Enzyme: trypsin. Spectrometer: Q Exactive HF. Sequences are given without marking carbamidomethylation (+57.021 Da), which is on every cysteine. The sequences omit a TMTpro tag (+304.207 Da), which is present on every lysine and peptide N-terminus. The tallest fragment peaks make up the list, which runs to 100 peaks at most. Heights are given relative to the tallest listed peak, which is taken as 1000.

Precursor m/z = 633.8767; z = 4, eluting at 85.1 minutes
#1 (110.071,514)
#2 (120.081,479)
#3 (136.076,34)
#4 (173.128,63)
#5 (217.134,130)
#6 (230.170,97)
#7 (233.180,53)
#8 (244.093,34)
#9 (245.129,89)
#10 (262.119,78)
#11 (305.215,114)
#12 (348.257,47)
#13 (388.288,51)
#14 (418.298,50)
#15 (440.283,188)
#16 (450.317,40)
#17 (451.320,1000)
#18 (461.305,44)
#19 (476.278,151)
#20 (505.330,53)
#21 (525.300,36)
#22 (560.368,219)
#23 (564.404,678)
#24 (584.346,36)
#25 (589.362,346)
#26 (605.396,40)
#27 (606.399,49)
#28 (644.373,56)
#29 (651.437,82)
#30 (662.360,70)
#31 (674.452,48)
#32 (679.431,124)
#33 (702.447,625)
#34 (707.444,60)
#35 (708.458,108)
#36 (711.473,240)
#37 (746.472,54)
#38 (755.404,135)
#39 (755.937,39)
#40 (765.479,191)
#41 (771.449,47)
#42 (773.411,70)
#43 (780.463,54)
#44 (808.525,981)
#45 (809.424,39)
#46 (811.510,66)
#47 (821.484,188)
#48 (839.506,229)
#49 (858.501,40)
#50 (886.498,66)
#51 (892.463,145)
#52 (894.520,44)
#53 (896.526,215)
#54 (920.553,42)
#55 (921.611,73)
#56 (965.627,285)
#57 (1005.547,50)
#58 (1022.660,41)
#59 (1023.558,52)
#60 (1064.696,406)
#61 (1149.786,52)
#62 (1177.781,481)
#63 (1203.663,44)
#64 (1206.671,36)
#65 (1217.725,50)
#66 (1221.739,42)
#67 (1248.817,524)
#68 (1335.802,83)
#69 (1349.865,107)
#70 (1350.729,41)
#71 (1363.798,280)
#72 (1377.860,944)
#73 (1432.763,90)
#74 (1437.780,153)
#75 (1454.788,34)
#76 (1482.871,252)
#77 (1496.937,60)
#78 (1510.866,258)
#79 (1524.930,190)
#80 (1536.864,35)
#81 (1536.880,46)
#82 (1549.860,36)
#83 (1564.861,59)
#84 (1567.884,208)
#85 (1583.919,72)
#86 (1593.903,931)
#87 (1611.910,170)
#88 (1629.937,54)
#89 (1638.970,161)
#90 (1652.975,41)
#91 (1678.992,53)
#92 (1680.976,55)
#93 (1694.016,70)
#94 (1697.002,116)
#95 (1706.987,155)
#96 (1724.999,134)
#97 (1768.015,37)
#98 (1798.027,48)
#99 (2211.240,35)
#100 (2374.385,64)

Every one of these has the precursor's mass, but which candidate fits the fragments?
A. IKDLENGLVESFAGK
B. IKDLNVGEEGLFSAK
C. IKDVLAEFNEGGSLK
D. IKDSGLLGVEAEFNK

C, namely IKDVLAEFNEGGSLK. The matched b and y ions number 5 for A, 5 for B, 15 for C and 5 for D.

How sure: 99%
Identified fragments:
120.08	immonium F
244.09	EGG internal
305.22	intact tag
418.30	b1
451.32	y1
564.40	y2
651.44	y3
708.46	y4
765.48	y5
894.52	y6
965.63	b3
1064.70	b4
1149.79	a5
1177.78	b5
1248.82	b6
1349.87	a7
1377.86	b7
1496.94	a8
1524.93	b8
1549.86	y12-H2O
1638.97	b9
1768.02	b10